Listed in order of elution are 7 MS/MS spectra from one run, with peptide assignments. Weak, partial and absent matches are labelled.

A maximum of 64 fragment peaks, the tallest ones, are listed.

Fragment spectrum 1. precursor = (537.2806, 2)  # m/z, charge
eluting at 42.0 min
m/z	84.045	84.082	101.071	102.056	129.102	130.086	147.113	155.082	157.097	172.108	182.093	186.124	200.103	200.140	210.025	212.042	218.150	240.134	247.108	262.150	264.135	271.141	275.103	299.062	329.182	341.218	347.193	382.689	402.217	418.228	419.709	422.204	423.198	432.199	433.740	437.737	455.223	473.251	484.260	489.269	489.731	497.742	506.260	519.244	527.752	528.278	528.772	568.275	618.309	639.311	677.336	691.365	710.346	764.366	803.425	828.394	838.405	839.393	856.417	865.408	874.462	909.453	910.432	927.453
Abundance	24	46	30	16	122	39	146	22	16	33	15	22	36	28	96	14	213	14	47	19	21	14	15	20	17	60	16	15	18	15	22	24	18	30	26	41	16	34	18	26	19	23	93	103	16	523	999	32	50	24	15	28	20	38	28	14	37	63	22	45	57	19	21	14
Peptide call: QAAK(cam)EAAEAK (confidence 75%)
Observed mass: 1072.547 Da
What each peak is: 84.045 = imm. E-18, 84.082 = imm. K-17, 101.071 = a1, 102.056 = imm. E, 129.102 = y1-18, 130.086 = y1-17, 147.113 = y1, 172.108 = a2, 182.093 = b2-18, 200.103 = b2, 200.140 = y2-18, 218.150 = y2, 271.141 = b3, 329.182 = y3-18, 347.193 = y3, 402.217 = y7^2+, 418.228 = y4, 419.709 = b8-18^2+, 437.737 = y8^2+, 455.223 = b9-18^2+, 473.251 = y9^2+, 489.269 = y5, 528.278 = precursor-18^2+, 528.772 = precursor-17^2+, 568.275 = b5-17, 618.309 = y6, 639.311 = b6-17, 710.346 = b7-17, 803.425 = y7, 838.405 = b8-18, 839.393 = b8-17, 856.417 = b8, 874.462 = y8, 910.432 = b9-17, 927.453 = b9

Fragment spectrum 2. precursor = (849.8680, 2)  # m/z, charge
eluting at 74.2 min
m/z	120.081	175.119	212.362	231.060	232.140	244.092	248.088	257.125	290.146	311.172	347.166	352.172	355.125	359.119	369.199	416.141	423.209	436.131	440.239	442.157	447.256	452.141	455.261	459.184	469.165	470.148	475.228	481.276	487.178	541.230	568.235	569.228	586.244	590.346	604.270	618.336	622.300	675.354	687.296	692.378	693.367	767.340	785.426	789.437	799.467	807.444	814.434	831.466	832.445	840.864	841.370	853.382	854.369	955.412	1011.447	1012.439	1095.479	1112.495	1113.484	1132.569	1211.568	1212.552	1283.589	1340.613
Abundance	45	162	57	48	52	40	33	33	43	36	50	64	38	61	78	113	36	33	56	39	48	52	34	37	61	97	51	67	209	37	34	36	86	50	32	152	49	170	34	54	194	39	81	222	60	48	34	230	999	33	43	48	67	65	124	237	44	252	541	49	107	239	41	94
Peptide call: DDQGAVTGTSYEQGN(deam)R (confidence 99%)
Observed mass: 1697.721 Da
Order not fixed by the main ion series: none
What each peak is: 175.119 = y1, 231.060 = b2, 257.125 = QGA internal, 290.146 = y2, 347.166 = y3, 359.119 = b3, 416.141 = b4, 459.184 = a5, 469.165 = b5-18, 470.148 = b5-17, 475.228 = y4, 487.178 = b5, 568.235 = b6-18, 569.228 = b6-17, 586.244 = b6, 604.270 = y5, 687.296 = b7, 767.340 = y6, 840.864 = precursor-18^2+, 841.370 = precursor-18^2+ isotope, 854.369 = y7, 955.412 = y8, 1012.439 = y9, 1113.484 = y10, 1212.552 = y11, 1283.589 = y12, 1340.613 = y13

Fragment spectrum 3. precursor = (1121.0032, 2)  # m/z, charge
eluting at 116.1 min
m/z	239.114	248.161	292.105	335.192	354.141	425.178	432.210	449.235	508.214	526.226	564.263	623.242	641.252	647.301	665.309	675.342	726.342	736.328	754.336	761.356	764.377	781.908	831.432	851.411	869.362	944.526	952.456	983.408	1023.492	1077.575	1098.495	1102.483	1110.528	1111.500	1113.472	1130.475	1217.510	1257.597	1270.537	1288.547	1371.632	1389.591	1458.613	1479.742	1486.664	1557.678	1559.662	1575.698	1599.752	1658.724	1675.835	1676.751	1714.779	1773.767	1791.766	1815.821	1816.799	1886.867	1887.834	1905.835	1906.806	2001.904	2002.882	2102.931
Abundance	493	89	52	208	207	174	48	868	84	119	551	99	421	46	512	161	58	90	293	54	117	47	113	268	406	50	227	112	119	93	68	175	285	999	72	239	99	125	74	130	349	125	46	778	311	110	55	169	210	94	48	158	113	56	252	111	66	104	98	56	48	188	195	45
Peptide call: HTDATDIDNFSATSTTNNSTK (confidence 75%)
Observed mass: 2239.992 Da
What each peak is: 239.114 = b2, 248.161 = y2, 335.192 = y3, 354.141 = b3, 425.178 = b4, 432.210 = y4-17, 449.235 = y4, 508.214 = b5-18, 526.226 = b5, 623.242 = b6-18, 641.252 = b6, 647.301 = y6-17, 726.342 = a7, 736.328 = b7-18, 754.336 = b7, 869.362 = b8, 983.408 = b9, 1102.483 = a10, 1130.475 = b10, 1217.510 = b11, 1270.537 = b12-18, 1288.547 = b12, 1389.591 = b13, 1458.613 = b14-18, 1559.662 = b15-18, 1906.806 = b18, 2002.882 = y19

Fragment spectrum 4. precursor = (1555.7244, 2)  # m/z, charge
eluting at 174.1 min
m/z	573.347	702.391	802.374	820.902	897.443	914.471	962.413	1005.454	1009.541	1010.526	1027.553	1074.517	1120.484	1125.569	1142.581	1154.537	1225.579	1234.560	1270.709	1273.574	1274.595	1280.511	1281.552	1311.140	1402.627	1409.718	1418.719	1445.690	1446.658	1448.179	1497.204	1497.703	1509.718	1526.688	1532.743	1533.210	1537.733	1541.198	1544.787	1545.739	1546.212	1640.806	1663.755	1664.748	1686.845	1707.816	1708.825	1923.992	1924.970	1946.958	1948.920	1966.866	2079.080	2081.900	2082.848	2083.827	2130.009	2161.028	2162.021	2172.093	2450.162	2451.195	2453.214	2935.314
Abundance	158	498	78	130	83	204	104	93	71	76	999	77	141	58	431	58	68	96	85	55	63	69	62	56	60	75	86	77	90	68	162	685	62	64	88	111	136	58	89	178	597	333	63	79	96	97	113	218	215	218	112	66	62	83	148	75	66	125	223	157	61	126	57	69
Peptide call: DVSMQVAAC(cam)PNVEYVSTDDIPDEIRER as its M+2 isotope (confidence 85%)
Observed mass: 3109.434 Da (M+2 peak)
Order not fixed by the main ion series: V2-Q5, V6-A8, P10-E13, Y14-V15, S16-D18, P21-D22, I24-R27
What each peak is: 573.347 = y4, 702.391 = y5, 802.374 = b8, 897.443 = y7-17, 914.471 = y7, 962.413 = b9, 1009.541 = y8-18, 1010.526 = y8-17, 1027.553 = y8, 1125.569 = y9-17, 1142.581 = y9, 1274.595 = y22^2+, 1445.690 = y12, 1497.204 = y26^2+, 1497.703 = y26^2+ isotope, 1546.212 = precursor-17^2+, 1663.755 = b15, 1664.748 = b15 isotope, 1707.816 = y14, 1708.825 = y14 isotope, 1966.866 = b18, 2081.900 = b19, 2130.009 = y18-17

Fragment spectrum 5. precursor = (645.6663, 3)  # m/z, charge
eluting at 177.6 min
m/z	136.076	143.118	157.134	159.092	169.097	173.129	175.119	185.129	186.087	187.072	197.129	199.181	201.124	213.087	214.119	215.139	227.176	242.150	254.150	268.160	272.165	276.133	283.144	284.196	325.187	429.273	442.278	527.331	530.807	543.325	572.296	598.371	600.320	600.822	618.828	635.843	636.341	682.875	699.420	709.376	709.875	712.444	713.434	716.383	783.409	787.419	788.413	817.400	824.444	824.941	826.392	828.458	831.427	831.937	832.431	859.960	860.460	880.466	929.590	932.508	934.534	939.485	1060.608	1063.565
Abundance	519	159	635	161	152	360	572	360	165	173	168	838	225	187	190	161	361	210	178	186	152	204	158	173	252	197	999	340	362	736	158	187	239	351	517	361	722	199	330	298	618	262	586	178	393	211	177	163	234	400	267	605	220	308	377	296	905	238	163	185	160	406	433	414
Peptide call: LGLAC(cam)AGTSFQDGLTPLGR as its M+1 isotope (confidence 90%)
Observed mass: 1933.977 Da (M+1 peak)
Order not fixed by the main ion series: L1-L3, A4-Q11, G13-L14, P16-G18
What each peak is: 143.118 = a2, 175.119 = y1, 242.150 = GLA internal, 272.165 = y5^2+, 284.196 = b3, 442.278 = y4, 543.325 = y5, 713.434 = y7, 828.458 = y8, 939.485 = y9-17

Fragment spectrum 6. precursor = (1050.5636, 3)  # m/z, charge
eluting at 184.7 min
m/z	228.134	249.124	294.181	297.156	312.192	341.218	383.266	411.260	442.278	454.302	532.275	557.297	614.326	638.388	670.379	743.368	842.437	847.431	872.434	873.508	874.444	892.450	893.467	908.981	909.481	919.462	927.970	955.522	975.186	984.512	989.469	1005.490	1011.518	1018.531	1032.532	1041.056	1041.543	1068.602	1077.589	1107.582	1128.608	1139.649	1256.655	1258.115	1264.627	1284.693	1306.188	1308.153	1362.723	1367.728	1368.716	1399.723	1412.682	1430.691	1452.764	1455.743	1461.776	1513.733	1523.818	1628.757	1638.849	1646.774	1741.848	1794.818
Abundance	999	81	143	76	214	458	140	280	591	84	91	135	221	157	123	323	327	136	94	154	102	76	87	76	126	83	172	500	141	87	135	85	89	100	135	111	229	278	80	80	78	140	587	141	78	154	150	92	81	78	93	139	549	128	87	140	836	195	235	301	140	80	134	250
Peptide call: VQPTLVPSDHPLAGVN(deam)GVNNAILVEGDPIGR (confidence 95%)
Observed mass: 3148.669 Da
Order not fixed by the main ion series: V1-Q2, P3-T4, P7-L12, A13-V15, G17-V18, G26-D27, P28-R31
What each peak is: 228.134 = b2, 294.181 = PTL-18 internal, 312.192 = PTL internal, 341.218 = LAGV internal, 411.260 = PTLV internal, 442.278 = y4, 614.326 = y6, 638.388 = b6, 743.368 = y7, 842.437 = y8, 955.522 = y9, 1032.532 = b21-18^2+, 1041.543 = b21^2+, 1068.602 = y10, 1139.649 = y11, 1256.655 = y25^2+, 1284.693 = b12, 1306.188 = y26^2+, 1362.723 = y27^2+, 1367.728 = y13, 1452.764 = y29-18^2+, 1461.776 = y29^2+, 1523.818 = y15, 1638.849 = y16

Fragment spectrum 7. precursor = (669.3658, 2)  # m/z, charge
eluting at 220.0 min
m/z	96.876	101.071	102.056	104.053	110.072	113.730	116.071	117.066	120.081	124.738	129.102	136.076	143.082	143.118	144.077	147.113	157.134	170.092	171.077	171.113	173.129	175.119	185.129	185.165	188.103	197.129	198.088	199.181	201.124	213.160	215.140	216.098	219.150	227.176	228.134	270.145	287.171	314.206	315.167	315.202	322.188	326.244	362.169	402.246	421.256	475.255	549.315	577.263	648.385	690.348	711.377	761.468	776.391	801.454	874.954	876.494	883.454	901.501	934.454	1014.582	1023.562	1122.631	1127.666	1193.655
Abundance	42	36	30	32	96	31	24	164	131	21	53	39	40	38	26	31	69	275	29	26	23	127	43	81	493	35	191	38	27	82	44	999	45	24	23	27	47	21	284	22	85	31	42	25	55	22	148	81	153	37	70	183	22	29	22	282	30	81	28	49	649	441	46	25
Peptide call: (cam)-SAVFDLVQVFR (confidence 70%)
Observed mass: 1336.717 Da
What each peak is: 101.071 = imm. Q, 117.066 = a1, 120.081 = imm. F, 143.118 = AV-28 internal, 171.113 = AV internal, 175.119 = y1, 185.165 = LV-28 internal, 188.103 = a2, 198.088 = b2-18, 213.160 = LV internal, 216.098 = b2, 228.134 = VQ internal, 287.171 = a3, 315.167 = b3, 322.188 = y2, 362.169 = VFD internal, 421.256 = y3, 475.255 = VFDL internal, 549.315 = y4, 577.263 = b5, 648.385 = y5, 690.348 = b6, 761.468 = y6, 876.494 = y7, 1023.562 = y8, 1122.631 = y9

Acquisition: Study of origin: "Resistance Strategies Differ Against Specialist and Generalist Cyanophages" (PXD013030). Conditions of this sample: organism: Synechococcus; treatment: cyanophage infection. Digestion enzyme: trypsin. Tandem mass spectra were obtained on Q Exactive by means of HCD fragmentation.